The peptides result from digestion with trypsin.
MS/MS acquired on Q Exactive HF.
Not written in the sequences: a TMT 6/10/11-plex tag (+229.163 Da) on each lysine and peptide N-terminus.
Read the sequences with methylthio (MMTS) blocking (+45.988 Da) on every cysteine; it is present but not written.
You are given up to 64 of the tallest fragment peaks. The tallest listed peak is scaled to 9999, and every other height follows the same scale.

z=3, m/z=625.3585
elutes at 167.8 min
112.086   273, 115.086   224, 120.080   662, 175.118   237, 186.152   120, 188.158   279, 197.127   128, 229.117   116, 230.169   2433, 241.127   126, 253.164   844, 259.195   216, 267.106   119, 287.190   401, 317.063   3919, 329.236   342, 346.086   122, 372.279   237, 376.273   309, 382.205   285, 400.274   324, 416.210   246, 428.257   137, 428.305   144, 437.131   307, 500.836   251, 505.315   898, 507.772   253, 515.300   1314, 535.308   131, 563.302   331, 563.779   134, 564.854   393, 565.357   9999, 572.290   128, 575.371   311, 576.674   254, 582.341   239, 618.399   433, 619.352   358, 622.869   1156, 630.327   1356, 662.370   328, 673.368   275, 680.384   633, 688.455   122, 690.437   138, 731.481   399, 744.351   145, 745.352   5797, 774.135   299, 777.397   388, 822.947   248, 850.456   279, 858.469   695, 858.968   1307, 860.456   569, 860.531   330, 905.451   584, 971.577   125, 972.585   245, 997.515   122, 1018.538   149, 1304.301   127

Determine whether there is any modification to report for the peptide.
No reportable modification.

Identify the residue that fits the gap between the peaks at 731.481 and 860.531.
Observed difference: 129.050. Matching residue: glutamate (E). Residue mass: 129.043.

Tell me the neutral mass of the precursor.
(m/z − 1.00728) × 3 = 1873.054 Da.

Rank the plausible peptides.
GLDDDLRELLKE (prob. 0.99)

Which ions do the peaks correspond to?
112.09 imm(R-17), 229.12 int LD, 230.17 tag ion, 253.16 y2^2, 259.20 a1, 287.19 b1, 346.09 int DDD, 372.28 a2, 400.27 b2, 505.32 y2, 507.77 b7^2, 515.30 b3, 563.78 b8-17^2, 565.36 y7^2, 572.29 b8^2, 618.40 y3, 619.35 precursor-18^3, 622.87 y8^2, 630.33 b4, 680.38 y9^2, 731.48 y4, 745.35 b5, 860.53 y5, 997.52 b7-17

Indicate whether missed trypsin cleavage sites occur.
The sequence shows 2: after R7 and K11.